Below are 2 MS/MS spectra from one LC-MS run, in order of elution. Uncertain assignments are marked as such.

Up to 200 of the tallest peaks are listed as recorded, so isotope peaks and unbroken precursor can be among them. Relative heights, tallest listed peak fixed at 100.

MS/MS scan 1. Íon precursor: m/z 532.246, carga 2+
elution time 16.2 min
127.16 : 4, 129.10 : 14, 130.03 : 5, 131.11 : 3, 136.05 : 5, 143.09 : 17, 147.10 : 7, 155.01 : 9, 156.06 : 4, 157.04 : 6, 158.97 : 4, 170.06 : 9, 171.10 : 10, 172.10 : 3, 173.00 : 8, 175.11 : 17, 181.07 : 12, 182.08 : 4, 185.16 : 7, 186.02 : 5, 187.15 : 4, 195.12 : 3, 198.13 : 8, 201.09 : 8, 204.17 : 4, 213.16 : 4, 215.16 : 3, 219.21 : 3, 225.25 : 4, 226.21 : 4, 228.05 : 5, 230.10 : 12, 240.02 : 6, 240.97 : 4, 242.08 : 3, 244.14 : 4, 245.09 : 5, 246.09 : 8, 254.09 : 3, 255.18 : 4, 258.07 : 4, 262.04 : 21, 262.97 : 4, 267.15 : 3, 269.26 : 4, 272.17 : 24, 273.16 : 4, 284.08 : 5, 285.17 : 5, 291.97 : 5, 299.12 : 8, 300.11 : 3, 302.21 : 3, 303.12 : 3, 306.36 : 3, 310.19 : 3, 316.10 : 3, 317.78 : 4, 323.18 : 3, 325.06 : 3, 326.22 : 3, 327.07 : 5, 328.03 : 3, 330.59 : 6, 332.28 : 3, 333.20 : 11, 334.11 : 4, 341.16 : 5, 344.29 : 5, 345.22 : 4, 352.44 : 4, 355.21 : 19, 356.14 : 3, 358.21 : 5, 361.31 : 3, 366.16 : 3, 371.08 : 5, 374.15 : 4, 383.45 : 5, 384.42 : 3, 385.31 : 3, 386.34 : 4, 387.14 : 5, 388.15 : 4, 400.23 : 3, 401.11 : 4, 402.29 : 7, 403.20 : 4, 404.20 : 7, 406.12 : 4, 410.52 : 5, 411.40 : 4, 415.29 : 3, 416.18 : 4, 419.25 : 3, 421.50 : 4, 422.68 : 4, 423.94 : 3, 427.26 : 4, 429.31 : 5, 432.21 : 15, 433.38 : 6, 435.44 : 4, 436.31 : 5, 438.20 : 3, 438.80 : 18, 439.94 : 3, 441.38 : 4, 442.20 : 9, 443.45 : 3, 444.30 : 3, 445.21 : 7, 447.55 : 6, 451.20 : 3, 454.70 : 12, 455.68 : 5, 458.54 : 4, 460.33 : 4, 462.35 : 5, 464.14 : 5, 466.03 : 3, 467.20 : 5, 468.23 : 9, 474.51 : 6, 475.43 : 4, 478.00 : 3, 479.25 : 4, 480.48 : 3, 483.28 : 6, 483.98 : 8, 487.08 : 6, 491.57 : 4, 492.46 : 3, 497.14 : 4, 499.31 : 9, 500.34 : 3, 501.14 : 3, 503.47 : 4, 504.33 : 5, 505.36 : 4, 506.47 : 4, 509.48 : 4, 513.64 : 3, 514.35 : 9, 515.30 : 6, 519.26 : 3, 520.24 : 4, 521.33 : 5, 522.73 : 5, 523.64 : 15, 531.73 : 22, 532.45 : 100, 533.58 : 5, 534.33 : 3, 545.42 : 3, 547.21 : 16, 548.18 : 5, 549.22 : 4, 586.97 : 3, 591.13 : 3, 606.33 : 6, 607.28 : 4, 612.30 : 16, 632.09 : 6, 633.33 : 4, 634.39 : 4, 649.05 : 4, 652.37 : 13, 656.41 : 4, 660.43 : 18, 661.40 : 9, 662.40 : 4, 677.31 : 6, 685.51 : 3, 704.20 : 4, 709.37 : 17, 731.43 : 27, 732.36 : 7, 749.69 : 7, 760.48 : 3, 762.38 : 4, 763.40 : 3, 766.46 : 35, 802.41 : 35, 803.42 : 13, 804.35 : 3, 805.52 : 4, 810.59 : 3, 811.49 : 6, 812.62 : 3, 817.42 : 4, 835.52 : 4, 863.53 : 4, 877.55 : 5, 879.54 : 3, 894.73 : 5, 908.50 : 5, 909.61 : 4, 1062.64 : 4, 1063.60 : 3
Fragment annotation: 802.41 -> y8, 731.43 -> y7, 262.04 -> b2, 660.43 -> y6, 175.11 -> y1, 547.21 -> y5, 432.21 -> y4, 803.42 -> y8 isotope, 333.20 -> b3, 661.40 -> y6 isotope, 732.36 -> y7 isotope, 404.20 -> b4, 433.38 -> y4 isotope, 387.14 -> b4-NH3, 548.18 -> y5 isotope, 245.09 -> b2-NH3, 316.10 -> b3-NH3
Candidate: NM[Oxidation]AALDAADR, probability 95%
Calculated mass: 1062.4764 Da; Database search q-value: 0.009; From protein: CDP-diacylglycerol--inositol 3-phosphatidyltransferase (Cdipt, Q8VDP6); Observed mass: 1062.477 Da

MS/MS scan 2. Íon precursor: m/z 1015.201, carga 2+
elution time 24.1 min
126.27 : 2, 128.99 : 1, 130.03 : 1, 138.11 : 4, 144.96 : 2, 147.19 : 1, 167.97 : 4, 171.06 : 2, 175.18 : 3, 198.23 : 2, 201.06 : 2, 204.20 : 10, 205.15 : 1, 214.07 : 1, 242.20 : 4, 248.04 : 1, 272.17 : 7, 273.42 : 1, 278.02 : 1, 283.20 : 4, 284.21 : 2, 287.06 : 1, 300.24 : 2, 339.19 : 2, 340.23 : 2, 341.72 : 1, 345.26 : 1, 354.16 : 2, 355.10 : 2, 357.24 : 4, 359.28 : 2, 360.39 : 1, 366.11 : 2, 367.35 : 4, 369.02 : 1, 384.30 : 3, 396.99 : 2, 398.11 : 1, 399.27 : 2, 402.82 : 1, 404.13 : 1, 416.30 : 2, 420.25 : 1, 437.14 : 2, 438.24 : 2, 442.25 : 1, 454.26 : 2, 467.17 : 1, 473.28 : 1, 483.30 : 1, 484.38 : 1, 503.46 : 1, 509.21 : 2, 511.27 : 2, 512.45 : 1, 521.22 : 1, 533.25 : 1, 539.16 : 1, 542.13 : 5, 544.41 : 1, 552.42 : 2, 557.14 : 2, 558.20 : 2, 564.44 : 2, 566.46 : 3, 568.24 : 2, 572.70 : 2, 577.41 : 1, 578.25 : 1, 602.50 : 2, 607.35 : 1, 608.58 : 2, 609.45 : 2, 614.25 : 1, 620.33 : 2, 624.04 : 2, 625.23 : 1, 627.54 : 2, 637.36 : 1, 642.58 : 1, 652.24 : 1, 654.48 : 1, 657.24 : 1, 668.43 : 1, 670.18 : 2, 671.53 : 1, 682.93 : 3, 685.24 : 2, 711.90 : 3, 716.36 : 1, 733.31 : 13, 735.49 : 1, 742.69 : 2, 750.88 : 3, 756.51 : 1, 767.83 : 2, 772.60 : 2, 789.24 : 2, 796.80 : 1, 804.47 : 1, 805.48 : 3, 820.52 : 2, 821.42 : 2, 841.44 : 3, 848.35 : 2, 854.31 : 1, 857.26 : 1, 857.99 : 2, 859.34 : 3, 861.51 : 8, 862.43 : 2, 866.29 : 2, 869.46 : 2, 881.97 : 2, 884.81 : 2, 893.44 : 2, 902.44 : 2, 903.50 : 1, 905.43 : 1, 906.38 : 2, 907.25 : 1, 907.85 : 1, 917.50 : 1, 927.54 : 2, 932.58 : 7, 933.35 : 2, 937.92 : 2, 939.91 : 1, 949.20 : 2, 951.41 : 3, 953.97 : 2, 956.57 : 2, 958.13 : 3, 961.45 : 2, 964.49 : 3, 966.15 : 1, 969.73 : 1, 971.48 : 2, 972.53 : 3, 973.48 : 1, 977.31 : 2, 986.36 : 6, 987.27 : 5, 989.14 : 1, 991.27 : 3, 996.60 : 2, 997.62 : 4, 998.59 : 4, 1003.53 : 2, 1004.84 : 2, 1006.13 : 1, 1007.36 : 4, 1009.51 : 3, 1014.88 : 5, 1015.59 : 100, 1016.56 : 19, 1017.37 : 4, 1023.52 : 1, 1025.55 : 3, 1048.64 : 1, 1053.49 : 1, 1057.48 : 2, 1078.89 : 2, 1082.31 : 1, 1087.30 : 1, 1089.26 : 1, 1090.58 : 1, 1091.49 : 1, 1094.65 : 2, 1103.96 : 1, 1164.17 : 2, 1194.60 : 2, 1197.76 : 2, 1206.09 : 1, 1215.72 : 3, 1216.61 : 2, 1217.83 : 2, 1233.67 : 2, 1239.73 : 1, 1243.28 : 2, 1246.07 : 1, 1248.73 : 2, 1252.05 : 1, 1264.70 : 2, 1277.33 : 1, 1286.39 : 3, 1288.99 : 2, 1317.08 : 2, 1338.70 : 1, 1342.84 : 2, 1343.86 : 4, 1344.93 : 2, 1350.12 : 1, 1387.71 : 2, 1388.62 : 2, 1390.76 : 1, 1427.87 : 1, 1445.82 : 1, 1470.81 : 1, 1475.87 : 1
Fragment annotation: -
Candidate: no peptide assigned
Observed mass: 2028.387 Da

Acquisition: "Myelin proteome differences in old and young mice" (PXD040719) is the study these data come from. Source organism: Mus musculus. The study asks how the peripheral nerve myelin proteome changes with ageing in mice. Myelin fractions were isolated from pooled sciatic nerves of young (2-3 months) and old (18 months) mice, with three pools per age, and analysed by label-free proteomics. The sample: strain: C57BL/6J; material: sciatic nerve myelin fraction (pooled nerves); extract: myelin isolated by sucrose gradient ultracentrifugation. Protein digestion was performed with trypsin. For these measurements the instrument was Orbitrap Fusion Lumos and fragmentation was done by HCD. Low-resolution MS/MS; allow 0.5 m/z on fragment masses.